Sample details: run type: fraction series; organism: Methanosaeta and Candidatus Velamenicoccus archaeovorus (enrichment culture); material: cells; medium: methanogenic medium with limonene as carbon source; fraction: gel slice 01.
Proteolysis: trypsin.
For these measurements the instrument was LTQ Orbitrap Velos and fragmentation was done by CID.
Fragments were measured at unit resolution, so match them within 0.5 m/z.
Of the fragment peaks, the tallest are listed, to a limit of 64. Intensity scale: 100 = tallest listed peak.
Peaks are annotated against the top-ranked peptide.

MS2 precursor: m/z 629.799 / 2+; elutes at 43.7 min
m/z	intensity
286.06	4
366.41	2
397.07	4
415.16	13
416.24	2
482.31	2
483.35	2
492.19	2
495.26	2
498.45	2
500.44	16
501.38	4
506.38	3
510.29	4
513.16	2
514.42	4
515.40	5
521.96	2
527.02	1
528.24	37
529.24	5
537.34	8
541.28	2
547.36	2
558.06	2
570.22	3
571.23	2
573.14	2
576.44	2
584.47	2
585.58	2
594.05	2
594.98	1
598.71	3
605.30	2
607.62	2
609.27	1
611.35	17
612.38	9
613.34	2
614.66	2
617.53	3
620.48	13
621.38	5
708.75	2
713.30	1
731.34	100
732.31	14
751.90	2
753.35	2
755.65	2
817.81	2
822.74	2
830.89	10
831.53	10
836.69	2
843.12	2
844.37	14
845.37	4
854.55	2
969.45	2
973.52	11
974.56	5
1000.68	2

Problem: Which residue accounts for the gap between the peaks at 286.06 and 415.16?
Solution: Gap of 129.10 observed, consistent with residue mass 129.04 for glutamate (E).

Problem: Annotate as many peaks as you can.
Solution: 731.34: y7, 844.37: y8, 973.52: y9, 286.06: b3, 415.16: b4, 528.24: b5, 753.35: b8, 969.45: b10, 397.07: b4-H2O, 510.29: b5-H2O, 620.48: p-H2O^2, 416.24: b4 isotope, 529.24: b5 isotope, 732.31: y7 isotope, 845.37: y8 isotope, 974.56: y9 isotope

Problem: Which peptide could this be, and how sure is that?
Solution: DGIEIPGATDDR (0.99)

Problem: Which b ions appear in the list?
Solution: b3, b4, b5, b8 and b10.

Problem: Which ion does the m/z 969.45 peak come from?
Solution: You are looking at b10 at m/z 969.45, which corresponds to the first 10 residues (DGIEIPGATD), charge 1+.

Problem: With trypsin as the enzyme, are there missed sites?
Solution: No site was missed.

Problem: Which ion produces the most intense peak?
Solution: Ion y7 is the peak at m/z 731.34: the last 7 residues (PGATDDR), charge 1+.